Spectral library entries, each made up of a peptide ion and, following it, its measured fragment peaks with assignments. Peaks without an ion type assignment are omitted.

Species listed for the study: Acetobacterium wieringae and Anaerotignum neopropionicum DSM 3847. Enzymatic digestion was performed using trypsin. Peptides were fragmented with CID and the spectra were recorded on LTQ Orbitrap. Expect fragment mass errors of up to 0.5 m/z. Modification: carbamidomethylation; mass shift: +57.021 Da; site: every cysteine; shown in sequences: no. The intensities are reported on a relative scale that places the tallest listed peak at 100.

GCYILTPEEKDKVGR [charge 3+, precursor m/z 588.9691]
(175.13,2.5) [y1]
(218.16,6.5) [b2]
(381.03,7.1) [b3]
(382.14,1.2) [b3 isotope]
(459.31,3.4) [y4]
(494.06,5.1) [b4]
(516.87,9.1) [y13^3]
(529.62,23.3) [y9^2]
(574.22,2.3) [y5]
(579.84,33.8) [y10^2]
(607.24,2.0) [b5]
(627.73,14.8) [y11-18^2 or y11-17^2]
(636.66,66.5) [y11^2]
(693.32,58.1) [y12^2]
(774.83,100.0) [y13^2]
(1057.54,2.3) [y9]
(1058.61,1.3) [y9 isotope]
Probability correct: 99%

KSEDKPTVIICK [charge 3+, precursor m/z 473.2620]
(307.18,8.2) [y2]
(415.88,13.8) [y7^2]
(420.16,6.0) [y3]
(460.18,10.8) [b4]
(479.98,7.4) [y8^2]
(533.31,13.1) [y4]
(537.21,9.2) [y9^2]
(556.41,5.5) [b10^2]
(588.32,12.8) [b5]
(632.34,11.9) [y5]
(636.42,32.1) [b11^2 or y11-18^2]
(645.38,100.0) [y11^2]
(733.47,9.3) [y6]
(830.57,14.2) [y7]
Probability correct: 99%

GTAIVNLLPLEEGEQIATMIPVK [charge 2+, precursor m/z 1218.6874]
(456.17,1.3) [y4]
(688.42,2.9) [y6]
(764.32,10.1) [b8-18]
(782.28,8.1) [b8]
(783.26,2.8) [b8 isotope]
(1121.59,3.1) [b11]
(1186.51,5.8) [y11]
(1187.59,1.6) [y11 isotope]
(1315.45,7.5) [y12]
(1557.74,2.2) [y14]
(1564.53,2.1) [b15]
(1636.65,3.0) [y15-18]
(1654.64,100.0) [y15]
(1655.81,36.7) [y15 isotope]
(1767.84,19.8) [y16]
(1768.84,4.0) [y16 isotope]
(1881.00,3.0) [y17]
(1963.88,2.6) [b19-17]
(1994.92,3.1) [y18]
Probability correct: 90%

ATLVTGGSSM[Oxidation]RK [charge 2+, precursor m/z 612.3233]
(268.10,12.2) [b3-18]
(357.22,16.1) [a4]
(369.72,6.2) [y7^2]
(385.24,5.8) [b4]
(420.36,17.0) [y8^2]
(450.33,6.0) [y3]
(468.13,6.3) [b5-18]
(469.74,18.9) [y9^2]
(537.43,6.1) [y4]
(603.30,61.2) [parent-18^2]
(624.38,4.5) [y5]
(681.33,16.5) [y6]
(738.33,51.9) [y7]
(739.30,5.9) [y7 isotope]
(821.39,9.1) [y8-18]
(839.51,100.0) [y8]
(840.54,10.3) [y8 isotope]
(938.40,19.3) [y9]
Probability correct: 99%